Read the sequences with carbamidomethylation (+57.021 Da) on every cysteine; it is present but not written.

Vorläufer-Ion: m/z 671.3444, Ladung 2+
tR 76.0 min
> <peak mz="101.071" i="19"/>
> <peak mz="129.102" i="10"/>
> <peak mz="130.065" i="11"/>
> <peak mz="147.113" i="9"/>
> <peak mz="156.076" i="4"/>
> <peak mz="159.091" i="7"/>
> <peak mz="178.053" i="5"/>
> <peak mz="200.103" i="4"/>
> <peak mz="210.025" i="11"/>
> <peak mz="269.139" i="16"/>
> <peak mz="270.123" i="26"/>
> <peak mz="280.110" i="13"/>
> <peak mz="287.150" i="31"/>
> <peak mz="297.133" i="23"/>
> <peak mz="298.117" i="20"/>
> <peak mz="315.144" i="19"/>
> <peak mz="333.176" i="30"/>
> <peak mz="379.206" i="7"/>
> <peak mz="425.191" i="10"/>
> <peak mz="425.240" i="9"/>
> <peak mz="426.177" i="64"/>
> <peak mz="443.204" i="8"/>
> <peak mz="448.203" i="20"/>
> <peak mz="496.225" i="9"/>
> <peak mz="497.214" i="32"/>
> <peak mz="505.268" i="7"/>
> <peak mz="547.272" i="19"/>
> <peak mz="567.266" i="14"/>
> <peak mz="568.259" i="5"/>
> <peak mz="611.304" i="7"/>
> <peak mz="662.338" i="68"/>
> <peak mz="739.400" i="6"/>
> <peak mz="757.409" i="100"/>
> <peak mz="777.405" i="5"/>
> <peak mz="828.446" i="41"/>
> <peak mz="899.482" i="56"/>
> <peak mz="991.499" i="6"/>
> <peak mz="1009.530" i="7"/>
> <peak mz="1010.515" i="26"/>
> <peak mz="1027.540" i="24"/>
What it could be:
1. QWQAAPIVN(+0.98)GEK [confident]
Mods: deamidation on N9
Calculated mass: 1340.6725 Da
Precursor error: +1.3 ppm
Explained intensity: 88%
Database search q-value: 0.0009
Source protein: Bifunctional protein PutA (putA, Q9I5F6)
Neutral mass: 1340.674 Da
Residues the ladder does not order: Q1-W2, P6-I7, G10-E11
Labelled peaks: 101.071 [a1] | 129.102 [y1-18] | 147.113 [y1] | 159.091 [Imm-W] | 200.103 [internal QA] | 287.150 [a2] | 297.133 [b2-18] | 298.117 [b2-17] | 315.144 [b2] | 333.176 [y3] | 379.206 [y7^2] | 425.191 [b3-18] | 425.240 [internal PIVN(+0.98)] | 426.177 [b3-17] | 443.204 [b3] | 448.203 [y4] | 496.225 [b4-18] | 497.214 [b4-17] | 505.268 [y10-18^2] | 547.272 [y5] | 567.266 [b5-18] | 611.304 [internal PIVN(+0.98)GE] | 662.338 [precursor-18^2] | 739.400 [y7-18] | 757.409 [y7] | 777.405 [b7-18] | 828.446 [y8] | 899.482 [y9] | 991.499 [b9-18] | 1010.515 [y10-17] | 1027.540 [y10]

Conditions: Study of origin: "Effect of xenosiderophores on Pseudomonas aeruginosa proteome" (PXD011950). Organism of origin: Pseudomonas aeruginosa PAO1. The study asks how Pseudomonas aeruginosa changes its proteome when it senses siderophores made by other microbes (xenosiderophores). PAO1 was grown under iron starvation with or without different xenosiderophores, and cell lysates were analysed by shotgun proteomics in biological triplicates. The sample: strain: PAO1; material: cell lysate; medium: iron-starvation medium. Enzyme used for proteolysis: trypsin. Mass spectrometer: Q Exactive.